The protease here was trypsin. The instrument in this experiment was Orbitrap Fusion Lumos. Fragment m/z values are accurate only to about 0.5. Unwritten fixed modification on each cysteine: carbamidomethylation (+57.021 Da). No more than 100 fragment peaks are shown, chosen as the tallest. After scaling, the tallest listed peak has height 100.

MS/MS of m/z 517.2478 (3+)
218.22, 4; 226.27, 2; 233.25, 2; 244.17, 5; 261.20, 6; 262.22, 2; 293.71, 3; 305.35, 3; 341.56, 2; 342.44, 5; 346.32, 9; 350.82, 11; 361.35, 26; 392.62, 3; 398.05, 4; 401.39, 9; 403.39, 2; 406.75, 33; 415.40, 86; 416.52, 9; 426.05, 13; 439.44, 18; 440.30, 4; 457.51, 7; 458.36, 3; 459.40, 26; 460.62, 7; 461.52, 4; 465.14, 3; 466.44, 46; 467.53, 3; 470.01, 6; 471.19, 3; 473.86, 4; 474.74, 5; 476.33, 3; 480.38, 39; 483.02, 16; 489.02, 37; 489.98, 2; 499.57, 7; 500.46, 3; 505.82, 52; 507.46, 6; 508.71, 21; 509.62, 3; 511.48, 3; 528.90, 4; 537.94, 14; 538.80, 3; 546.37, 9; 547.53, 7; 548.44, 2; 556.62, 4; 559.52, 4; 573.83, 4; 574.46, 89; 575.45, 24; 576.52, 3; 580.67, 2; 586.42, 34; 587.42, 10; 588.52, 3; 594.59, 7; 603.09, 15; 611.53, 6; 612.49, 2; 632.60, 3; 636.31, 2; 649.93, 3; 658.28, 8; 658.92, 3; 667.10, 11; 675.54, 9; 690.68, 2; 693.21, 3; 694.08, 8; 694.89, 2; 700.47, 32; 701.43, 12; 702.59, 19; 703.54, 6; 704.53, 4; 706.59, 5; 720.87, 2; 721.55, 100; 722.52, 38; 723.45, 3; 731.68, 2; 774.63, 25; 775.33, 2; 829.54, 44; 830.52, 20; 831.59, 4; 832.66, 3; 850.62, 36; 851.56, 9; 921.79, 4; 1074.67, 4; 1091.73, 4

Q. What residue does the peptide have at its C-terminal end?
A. Lysine, symbol K.

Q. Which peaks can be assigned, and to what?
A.
218.22,y2
346.32,y3
350.82,b6²⁺
361.35,y6²⁺
415.40,b7²⁺
426.05,y7²⁺
439.44,b4
440.30,b4 isotope
459.40,y4
483.02,y8²⁺
489.02,b8²⁺
546.37,b9²⁺
574.46,y5
575.45,y5 isotope
586.42,b5
587.42,b5 isotope
603.09,b10²⁺
667.10,b11²⁺
700.47,b6
701.43,b6 isotope
702.59,b12²⁺
721.55,y6
722.52,y6 isotope
829.54,b7
830.52,b7 isotope
850.62,y7
851.56,y7 isotope

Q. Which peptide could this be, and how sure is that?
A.
1) HVSDFNEFDLQAK, almost certain, 99%

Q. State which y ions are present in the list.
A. y2, y3, y4, y5, y6, y7 and y8.

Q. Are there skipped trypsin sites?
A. There are none.

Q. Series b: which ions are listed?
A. b4, b5, b6, b7, b8, b9, b10, b11 and b12.

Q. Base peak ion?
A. The ion observed at m/z 721.55 is y6. It represents the last 6 residues (FDLQAK), charge 1+.